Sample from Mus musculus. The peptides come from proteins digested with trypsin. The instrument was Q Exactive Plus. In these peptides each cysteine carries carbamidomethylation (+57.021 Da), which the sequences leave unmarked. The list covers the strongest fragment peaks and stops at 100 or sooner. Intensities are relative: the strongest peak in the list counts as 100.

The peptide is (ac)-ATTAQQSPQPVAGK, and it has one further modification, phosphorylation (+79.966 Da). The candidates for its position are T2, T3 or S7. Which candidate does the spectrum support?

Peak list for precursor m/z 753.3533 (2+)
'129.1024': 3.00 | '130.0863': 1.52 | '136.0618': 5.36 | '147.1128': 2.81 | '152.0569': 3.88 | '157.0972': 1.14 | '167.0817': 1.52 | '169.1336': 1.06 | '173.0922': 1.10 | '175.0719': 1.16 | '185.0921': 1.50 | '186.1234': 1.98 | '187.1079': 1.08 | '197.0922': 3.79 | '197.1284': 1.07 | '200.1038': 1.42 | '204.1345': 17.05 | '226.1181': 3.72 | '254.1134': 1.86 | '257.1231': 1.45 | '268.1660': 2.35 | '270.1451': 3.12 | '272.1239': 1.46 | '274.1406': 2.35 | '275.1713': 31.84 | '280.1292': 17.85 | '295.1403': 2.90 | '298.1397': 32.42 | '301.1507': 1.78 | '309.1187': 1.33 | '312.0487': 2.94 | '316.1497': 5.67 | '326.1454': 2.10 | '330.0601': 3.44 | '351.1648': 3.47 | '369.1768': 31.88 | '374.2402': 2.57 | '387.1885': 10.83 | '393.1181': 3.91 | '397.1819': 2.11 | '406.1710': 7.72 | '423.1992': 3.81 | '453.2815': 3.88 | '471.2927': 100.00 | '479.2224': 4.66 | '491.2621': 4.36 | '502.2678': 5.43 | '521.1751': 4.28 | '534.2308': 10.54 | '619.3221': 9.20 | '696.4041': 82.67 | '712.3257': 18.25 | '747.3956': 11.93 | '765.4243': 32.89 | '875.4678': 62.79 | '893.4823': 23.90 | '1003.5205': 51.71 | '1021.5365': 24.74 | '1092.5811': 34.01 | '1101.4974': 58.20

The ion evidence from b3 at 316.1497 and b4 at 387.1885 matches a modified S7 and not a modification on T3. Agreement with b3 at 316.1497 and b4 at 387.1885 is found for S7 but not for T2. (ac)-ATTAQQS(ph)PQPVAGK, modified at S7.

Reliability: 99%
Peaks accounted for:
y1: 147.11
y2: 204.13
y3: 275.17
y4: 374.24
y5: 471.29
y7: 696.40
b3: 316.15
b4: 387.19
y1-H2O: 129.10
y1-NH3: 130.09
y2-H2O: 186.12
y8-H3PO4: 765.42
y8-H2O^2: 423.20
y9-H3PO4: 893.48
y10-H3PO4: 1021.54
y11-H3PO4: 1092.58
b2-H2O: 197.09
b3-H2O: 298.14
b4-H2O: 369.18
b7-H3PO4: 712.33
a2: 187.11
int(PV-CO): 169.13
int(TA): 173.09
int(PV): 197.13
int(AQ): 200.10
int(PQ): 226.12
int(QQ): 257.12
int(PVA): 268.17
int(TTA): 274.14
int(TAQ): 301.15
int(QS(ph)P): 393.12
int(QQS(ph)P): 521.18